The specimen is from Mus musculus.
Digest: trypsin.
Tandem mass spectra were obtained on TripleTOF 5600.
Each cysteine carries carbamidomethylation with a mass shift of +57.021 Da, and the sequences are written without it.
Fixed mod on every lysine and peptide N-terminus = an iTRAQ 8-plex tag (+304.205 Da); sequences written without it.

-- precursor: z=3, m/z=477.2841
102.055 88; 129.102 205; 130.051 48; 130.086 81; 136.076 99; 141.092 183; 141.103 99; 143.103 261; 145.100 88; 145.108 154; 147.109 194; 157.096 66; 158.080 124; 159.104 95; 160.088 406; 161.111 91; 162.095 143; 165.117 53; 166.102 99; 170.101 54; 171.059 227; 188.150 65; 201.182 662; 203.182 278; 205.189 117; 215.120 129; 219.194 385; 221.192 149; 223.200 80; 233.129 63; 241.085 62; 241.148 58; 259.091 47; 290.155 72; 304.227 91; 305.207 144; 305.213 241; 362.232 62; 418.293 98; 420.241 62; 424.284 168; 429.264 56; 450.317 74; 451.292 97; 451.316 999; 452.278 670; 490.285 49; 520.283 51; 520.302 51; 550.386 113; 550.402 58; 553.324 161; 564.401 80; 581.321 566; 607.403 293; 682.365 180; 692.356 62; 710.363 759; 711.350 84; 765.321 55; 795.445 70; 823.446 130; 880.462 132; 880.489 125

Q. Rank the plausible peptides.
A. FEELGVK
Estimated confidence: firm, 99%

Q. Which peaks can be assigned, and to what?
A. E immonium at 102.055 | whole tag at 305.213 | a1 at 424.284 | y1 at 451.316 | b1 at 452.278 | y2 at 550.386 | a2 at 553.324 | b2 at 581.321 | y3 at 607.403 | a3 at 682.365 | b3-18 at 692.356 | b3 at 710.363 | a4 at 795.445 | b4 at 823.446 | b5 at 880.462